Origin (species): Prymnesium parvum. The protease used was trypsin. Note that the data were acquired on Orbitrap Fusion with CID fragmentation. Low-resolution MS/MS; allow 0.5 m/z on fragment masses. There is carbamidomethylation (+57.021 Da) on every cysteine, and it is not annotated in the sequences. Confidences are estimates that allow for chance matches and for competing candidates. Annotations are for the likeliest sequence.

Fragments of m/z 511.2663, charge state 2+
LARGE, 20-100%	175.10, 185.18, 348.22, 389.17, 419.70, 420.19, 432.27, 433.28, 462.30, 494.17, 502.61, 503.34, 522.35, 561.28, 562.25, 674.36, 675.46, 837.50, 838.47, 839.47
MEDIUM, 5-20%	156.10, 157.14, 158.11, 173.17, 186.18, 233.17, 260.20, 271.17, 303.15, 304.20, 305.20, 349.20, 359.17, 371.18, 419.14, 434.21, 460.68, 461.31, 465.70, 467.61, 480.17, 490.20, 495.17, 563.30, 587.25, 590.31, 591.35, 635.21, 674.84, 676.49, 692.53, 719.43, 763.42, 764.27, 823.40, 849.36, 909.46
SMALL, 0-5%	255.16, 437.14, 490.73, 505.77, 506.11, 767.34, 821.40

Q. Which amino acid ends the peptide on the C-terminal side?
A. The residue is arginine (R).

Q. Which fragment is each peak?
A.
175.10: y1+
304.20: y2+
432.27: y3+
561.28: y4+
674.36: y5+
837.50: y6+
419.70: y6++
185.18: b2+
348.22: b3+
461.31: b4+
590.31: b5+
157.14: a2+ or y1-H2O+
502.61: precursor-H2O++

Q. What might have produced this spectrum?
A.
- LAYLEQER [99%]